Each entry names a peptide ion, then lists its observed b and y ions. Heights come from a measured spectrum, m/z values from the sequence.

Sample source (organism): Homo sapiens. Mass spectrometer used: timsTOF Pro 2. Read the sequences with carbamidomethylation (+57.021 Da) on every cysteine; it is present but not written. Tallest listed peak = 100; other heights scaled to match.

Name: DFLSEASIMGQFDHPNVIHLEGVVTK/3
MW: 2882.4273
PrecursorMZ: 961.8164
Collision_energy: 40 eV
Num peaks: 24
263.103 53 b2
376.187 44 b3
463.219 8 b4
592.261 73 b5
663.298 39 b6
721.909 43 y13^2
750.330 18 b7
852.957 42 y15^2
882.504 19 y8
916.986 53 y16^2
944.930 32 b17^2
945.497 23 y17^2
994.455 27 b9
1011.017 72 y18^2
1067.559 43 y19^2
1111.075 42 y20^2
1126.544 45 b20^2
1146.594 18 y21^2
1179.535 22 b11
1211.115 58 y22^2
1254.631 100 y23^2
1305.753 9 y12
1311.173 26 y24^2
1442.811 11 y13

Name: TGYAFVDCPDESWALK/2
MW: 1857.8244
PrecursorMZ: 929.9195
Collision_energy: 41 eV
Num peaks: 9
322.140 60 b3
393.177 97 b4
540.245 100 b5
639.314 20 b6
945.468 18 y8
1105.498 15 y9
1220.525 32 y10
1319.594 55 y11
1466.662 18 y12

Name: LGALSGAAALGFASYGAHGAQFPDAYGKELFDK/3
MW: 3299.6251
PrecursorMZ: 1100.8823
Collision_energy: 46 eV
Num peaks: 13
242.150 34 b3
570.325 50 b7
641.362 29 b8
712.399 78 b9
825.483 87 b10
1136.537 100 y21^2
1210.071 33 y22^2
1238.582 13 y23^2
1295.124 32 y24^2
1366.161 55 y26^2
1430.190 39 y28^2
1473.707 37 y29^2
1530.249 28 y30^2

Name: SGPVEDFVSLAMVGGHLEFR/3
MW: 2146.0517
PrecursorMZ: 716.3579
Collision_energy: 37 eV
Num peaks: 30
242.114 65 b3
322.187 71 y2
341.182 72 b4
379.701 100 y6^2
408.212 51 y7^2
451.230 50 y3
457.746 66 y8^2
470.225 70 b5
523.266 65 y9^2
558.785 50 y10^2
564.314 33 y4
585.251 24 b6
615.327 55 y11^2
658.843 82 y12^2
701.373 45 y5
732.320 28 b7
758.394 27 y6
781.911 28 y14^2
815.416 83 y7
831.388 13 b8
839.424 82 y15^2
903.946 30 y16^2
914.484 18 y8
953.480 37 y17^2
1045.525 52 y9
1102.542 17 b11
1116.562 66 y10
1229.646 32 y11
1316.678 52 y12
1415.746 12 y13

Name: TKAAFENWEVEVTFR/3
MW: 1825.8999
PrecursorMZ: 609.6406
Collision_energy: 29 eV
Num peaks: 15
322.187 31 y2
372.224 12 b4
423.235 54 y3
519.293 30 b5
522.303 51 y4
648.335 55 b6
651.346 50 y5
750.414 100 y6
762.378 68 b7
879.457 48 y7
948.457 21 b8
1065.536 8 y8
1077.500 43 b9
1179.579 11 y9
1305.611 18 b11

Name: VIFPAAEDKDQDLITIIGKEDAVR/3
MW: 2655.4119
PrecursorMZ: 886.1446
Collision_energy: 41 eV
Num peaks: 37
213.160 33 b2
345.224 31 y3
360.228 35 b3
444.251 100 y8^2
460.251 19 y4
486.263 8 b9^2
500.793 46 y9^2
528.318 8 b5
551.317 19 y10^2
589.294 8 y5
599.355 20 b6
607.859 19 y11^2
664.401 9 y12^2
665.320 8 b12^2
717.389 57 y6
721.914 43 y13^2
774.410 67 y7
828.928 31 b15^2
843.425 17 b8
885.470 10 b16^2
887.495 61 y8
965.018 19 y17^2
1000.579 8 y9
1029.539 52 y18^2
1065.058 9 y19^2
1099.091 31 b20^2
1100.576 19 y20^2
1101.626 27 y10
1149.103 46 y21^2
1156.605 17 b21^2
1214.710 30 y11
1222.637 26 y22^2
1327.794 10 y12
1329.632 9 b12
1442.716 9 b13
1555.800 9 b14
1570.880 17 y14

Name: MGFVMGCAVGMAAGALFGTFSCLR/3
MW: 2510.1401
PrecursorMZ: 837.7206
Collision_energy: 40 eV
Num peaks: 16
336.138 28 b3
448.234 12 y3
494.239 27 y8^2
535.266 28 y4
566.247 13 b5
623.268 27 b6
682.334 27 y5
783.382 80 y6
840.403 100 y7
953.404 41 b9
987.472 13 y8
1010.426 48 b10
1100.556 26 y9
1228.614 32 y11
1299.651 28 y12
1411.599 26 b15

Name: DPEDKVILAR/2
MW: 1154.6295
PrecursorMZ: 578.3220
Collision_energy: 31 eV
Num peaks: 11
246.156 26 y2
342.130 15 b3
359.240 26 y3
457.157 72 b4
472.324 30 y4
571.393 96 y5
585.251 58 b5
684.320 27 b6
699.488 37 y6
814.515 12 y7
943.557 100 y8